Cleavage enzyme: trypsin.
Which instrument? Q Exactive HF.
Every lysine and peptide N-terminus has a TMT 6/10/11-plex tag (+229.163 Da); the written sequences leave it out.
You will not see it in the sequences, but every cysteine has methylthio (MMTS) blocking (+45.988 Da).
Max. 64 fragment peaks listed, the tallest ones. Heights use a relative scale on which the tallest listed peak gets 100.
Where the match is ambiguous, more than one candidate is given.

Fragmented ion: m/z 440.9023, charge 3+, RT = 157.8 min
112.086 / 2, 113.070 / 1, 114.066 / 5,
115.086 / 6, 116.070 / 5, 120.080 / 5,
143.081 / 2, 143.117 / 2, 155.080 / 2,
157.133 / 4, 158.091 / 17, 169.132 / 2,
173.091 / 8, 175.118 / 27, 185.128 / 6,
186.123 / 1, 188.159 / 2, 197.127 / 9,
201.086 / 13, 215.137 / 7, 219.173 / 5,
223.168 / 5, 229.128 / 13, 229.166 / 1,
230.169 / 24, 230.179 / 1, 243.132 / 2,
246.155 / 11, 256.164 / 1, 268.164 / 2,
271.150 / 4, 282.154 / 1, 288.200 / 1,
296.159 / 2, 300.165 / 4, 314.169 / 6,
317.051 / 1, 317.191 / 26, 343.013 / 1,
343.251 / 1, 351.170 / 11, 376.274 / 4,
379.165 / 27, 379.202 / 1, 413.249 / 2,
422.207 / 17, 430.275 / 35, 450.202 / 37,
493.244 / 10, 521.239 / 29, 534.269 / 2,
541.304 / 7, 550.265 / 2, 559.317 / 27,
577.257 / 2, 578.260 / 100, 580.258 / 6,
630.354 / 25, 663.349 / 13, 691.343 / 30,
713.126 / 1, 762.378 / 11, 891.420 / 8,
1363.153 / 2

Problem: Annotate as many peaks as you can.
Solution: 112.086 -> R-NH3 immonium; 115.086 -> AA-CO internal; 143.081 -> AA internal; 157.133 -> LA-CO internal; 158.091 -> y1-NH3; 173.091 -> AE-CO internal; 175.118 -> y1; 185.128 -> LA internal; 201.086 -> AE internal; 215.137 -> EL-CO internal; 229.128 -> y2-NH3; 230.169 -> whole tag; 243.132 -> EL internal; 246.155 -> y2; 256.164 -> LAA internal; 296.159 -> LAE-H2O internal; 300.165 -> y3-NH3; 314.169 -> LAE internal; 317.191 -> y3; 351.170 -> a1; 379.165 -> b1; 413.249 -> y4-NH3; 422.207 -> a2; 430.275 -> y4; 450.202 -> b2; 493.244 -> a3; 521.239 -> b3; 541.304 -> y5-H2O; 550.265 -> a4; 559.317 -> y5; 578.260 -> b4; 630.354 -> y6; 663.349 -> a5; 691.343 -> b5; 762.378 -> b6; 891.420 -> b7

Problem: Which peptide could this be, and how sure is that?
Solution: CAAGLAELAAR (very high)

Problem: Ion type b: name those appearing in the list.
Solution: b1, b2, b3, b4, b5, b6 and b7.